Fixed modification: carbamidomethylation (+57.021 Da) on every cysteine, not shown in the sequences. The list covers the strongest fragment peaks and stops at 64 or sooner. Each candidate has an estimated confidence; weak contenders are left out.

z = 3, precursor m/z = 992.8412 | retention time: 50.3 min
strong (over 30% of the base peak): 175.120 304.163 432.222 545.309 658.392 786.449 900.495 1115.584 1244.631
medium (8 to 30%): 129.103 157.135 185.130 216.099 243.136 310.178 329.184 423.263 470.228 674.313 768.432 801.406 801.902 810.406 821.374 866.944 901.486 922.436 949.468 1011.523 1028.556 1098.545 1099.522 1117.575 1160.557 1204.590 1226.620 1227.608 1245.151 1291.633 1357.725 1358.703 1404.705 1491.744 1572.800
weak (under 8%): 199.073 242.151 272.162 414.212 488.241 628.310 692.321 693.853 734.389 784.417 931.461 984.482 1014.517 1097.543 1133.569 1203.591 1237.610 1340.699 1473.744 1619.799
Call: LASSEGFQ[Deamidated]KPSASLSQLESQNQLLQER
Posterior probability: 0.99
Calculated mass: 2975.4836 Da
Error: +6.1 ppm
Share of listed intensity explained: 86%
From protein: Cingulin (CGN, Q9P2M7)
Protein's organism: Homo sapiens
Identified fragments: y1 175.120, y2 304.163, y3 432.222, y4 545.309, y5 658.392, y6 786.449, y7 900.495, y8 1028.556, y9 1115.584, y10 1244.631, y11 1357.725, y13 1572.800, y18 2+ 1014.517, y22 2+ 1245.151, b2 185.130, b3 272.162, b5 488.241, b7 692.321, b8 821.374, b9 949.468, b11 1133.569, b12 1204.590, b13 1291.633, b14 1404.705, b15 1491.744, b16 1619.799, b16 2+ 810.406, b17 2+ 866.944, b18 2+ 931.461, y3-H2O 414.212, y6-H2O 768.432, y8-NH3 1011.523, y9-NH3 1098.545, y10-H2O 1226.620, y10-NH3 1227.608, y11-NH3 1340.699, y12-H2O 2+ 734.389, b5-H2O 470.228, b7-H2O 674.313, b14-H2O 2+ 693.853, b15-H2O 1473.744, b16-H2O 2+ 801.406, b16-NH3 2+ 801.902, a2 157.135, int. SQ 216.099, int. QL 242.151, int. LE 243.136, int. LSQ 329.184

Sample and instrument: Organism(s): Homo sapiens. Proteolysis was carried out with trypsin. The peptide ions were fragmented by HCD.